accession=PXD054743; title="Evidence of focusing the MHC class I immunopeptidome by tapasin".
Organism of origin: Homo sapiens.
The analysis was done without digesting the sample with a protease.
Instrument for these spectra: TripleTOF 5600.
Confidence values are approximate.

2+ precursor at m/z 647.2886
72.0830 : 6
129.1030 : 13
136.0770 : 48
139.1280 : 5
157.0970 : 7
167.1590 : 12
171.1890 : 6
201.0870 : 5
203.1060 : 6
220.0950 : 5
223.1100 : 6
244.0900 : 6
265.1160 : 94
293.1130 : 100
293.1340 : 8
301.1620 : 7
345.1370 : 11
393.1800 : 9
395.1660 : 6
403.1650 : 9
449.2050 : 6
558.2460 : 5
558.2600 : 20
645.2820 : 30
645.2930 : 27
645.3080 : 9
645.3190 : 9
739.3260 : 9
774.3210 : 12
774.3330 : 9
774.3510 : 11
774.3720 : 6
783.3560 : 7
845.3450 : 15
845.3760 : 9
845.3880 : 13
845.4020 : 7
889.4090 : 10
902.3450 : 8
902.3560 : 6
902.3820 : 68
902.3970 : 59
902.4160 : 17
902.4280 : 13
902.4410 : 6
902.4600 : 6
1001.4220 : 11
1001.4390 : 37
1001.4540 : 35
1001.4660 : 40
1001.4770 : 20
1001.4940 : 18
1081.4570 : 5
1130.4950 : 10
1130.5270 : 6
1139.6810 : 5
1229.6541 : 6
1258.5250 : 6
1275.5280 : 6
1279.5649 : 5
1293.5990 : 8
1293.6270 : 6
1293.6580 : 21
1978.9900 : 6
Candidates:
1. YEVGAESGRYY (0.99)
Modifications: none
Chemical formula: C58H80N14O20
Matched intensity: 46%
Bonds covered: 7 of 10
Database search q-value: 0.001
Source protein: Histone deacetylase 3 (HDAC3, O15379)
Species: Homo sapiens
Order not shown by the fragments: G8-Y11
Peak annotations:
- 72.0830: Imm-V
- 129.1030: int VG-CO
- 136.0770: Imm-Y
- 157.0970: int VG
- 201.0870: int AE
- 265.1160: a2
- 293.1130: b2
- 301.1620: int SGR
- 345.1370: int GAES
- 449.2050: b4
- 558.2600: y4
- 645.2930: y5
- 774.3330: y6
- 845.3760: y7
- 902.3970: y8
- 1001.4660: y9
- 1130.5270: y10